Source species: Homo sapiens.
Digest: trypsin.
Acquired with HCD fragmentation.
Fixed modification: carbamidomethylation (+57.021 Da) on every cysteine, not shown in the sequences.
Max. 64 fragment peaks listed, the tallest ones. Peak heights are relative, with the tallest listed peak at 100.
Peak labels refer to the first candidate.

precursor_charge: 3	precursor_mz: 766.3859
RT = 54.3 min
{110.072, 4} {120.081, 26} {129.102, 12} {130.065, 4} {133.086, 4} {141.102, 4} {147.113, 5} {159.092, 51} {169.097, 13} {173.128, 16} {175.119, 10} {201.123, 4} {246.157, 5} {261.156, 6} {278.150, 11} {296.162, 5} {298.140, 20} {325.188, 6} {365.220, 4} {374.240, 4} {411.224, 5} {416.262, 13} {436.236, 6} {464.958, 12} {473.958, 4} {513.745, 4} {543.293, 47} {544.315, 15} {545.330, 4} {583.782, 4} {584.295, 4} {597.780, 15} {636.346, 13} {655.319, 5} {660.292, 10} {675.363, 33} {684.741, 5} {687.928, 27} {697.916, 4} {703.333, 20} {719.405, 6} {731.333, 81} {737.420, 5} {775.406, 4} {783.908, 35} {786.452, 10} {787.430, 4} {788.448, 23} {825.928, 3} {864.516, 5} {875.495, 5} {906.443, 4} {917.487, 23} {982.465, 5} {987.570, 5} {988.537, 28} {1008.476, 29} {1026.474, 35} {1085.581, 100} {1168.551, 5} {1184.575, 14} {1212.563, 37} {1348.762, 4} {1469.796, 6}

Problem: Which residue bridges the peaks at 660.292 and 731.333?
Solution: Measured gap 71.041 versus residue mass 71.037: a match to alanine (A).

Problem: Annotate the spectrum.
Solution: y10 = 1085.581; b7 = 731.333; immonium W = 159.092; y10++ = 543.293; b11 = 1212.563; y14++ = 783.908; b10 = 1026.474; y6 = 675.363; b10-H2O = 1008.476; y9 = 988.537; y8 = 917.487; y7 = 788.448; a7 = 703.333; PAE internal = 298.140; b11-H2O++ = 597.780; y5 = 544.315; a11 = 1184.575; y4 = 416.262; AP internal = 169.097; PPT-H2O internal = 278.150; y1 = 175.119; b6 = 660.292; PPT internal = 296.162; y2 = 246.157; PAEL internal = 411.224; b12++ = 655.319; AP-CO internal = 141.102; y14-NH3++ = 775.406; b10++ = 513.745

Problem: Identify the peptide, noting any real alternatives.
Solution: {"RETGESAPPTWPAELMQGLAR": 0.99}